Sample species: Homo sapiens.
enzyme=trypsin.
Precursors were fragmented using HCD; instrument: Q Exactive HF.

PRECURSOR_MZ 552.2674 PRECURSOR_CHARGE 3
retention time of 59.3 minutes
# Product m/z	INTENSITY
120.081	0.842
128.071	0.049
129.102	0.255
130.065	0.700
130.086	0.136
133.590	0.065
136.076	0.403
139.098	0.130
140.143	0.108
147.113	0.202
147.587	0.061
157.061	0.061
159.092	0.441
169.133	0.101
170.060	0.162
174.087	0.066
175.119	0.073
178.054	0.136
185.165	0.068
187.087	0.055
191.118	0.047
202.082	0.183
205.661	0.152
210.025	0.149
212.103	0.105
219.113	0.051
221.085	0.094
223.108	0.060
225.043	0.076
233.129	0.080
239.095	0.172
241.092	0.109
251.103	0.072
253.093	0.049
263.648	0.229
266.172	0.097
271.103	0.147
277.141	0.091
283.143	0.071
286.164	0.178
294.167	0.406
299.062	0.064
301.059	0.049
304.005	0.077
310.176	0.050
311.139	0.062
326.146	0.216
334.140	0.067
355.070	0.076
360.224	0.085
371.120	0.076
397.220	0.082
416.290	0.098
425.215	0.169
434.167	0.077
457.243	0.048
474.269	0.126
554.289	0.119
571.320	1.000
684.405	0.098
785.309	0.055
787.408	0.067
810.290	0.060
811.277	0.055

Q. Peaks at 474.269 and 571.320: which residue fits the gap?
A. Gap of 97.051 observed, consistent with residue mass 97.053 for proline (P).

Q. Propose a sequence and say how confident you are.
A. {"NSSYFADWLPNNVK": "99%"}

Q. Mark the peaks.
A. immonium F = 120.081, y1-H2O = 129.102, y1-NH3 = 130.086, immonium Y = 136.076, y1 = 147.113, immonium W = 159.092, a2 = 174.087, internal-FA-CO = 191.118, b2 = 202.082, internal-PN = 212.103, internal-FA = 219.113, internal-SY-CO = 223.108, internal-SY = 251.103, b3-H2O = 271.103, internal-YF-CO = 283.143, y5++ = 286.164, internal-YF = 311.139, internal-PNN = 326.146, internal-FAD = 334.140, y3 = 360.224, internal-WLP = 397.220, internal-PNNV = 425.215, b4-H2O = 434.167, y4-NH3 = 457.243, y4 = 474.269, y5-NH3 = 554.289, y5 = 571.320, y6 = 684.405, b7 = 785.309

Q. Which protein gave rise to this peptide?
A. Tubulin beta-8 chain (TUBB8, Q3ZCM7), residues 337 to 350.

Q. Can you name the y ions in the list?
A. y1, y3, y4, y5 and y6.

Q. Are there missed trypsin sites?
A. None.

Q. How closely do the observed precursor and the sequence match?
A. From the calculated m/z, 552.2669, an error of +1.0 ppm follows.